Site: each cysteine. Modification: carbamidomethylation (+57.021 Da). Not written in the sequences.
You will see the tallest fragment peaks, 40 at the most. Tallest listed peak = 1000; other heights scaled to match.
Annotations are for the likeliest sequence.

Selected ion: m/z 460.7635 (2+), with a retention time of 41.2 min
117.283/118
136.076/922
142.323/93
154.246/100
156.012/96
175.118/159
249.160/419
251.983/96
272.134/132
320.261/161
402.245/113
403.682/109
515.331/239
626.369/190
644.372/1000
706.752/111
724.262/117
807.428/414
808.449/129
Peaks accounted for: 175.118 (y1 +R), 402.245 (y3 +IN), 515.331 (y4 +I), 644.372 (y5 +E), 807.428 (y6 +Y), 272.134 (y2-NH3), 626.369 (y5-H2O), 249.160 (a2), 136.076 (Imm-Y)
Match: IYEIINR, probability 0.99
Matched intensity: 76%; Order not fixed by the main ion series: I5-N6

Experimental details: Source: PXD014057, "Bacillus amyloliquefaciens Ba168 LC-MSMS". The specimen is from Bacillus amyloliquefaciens. Culture supernatant proteins precipitated with ammonium sulfate, FASP digestion with trypsin, C18 desalting; nanoLC-MS/MS on C18 (60 min gradient) with Q Exactive, positive mode, data-dependent top10 HCD. Sample conditions: strain: Ba168 (CGMCC 6462); material: culture supernatant proteins; medium: inorganic nitrogen medium (glucose, ammonium sulfate); time: 72 h; extract: ammonium sulfate precipitate, tryptic digest. The sample was digested using trypsin. The peptides were measured on Q Exactive.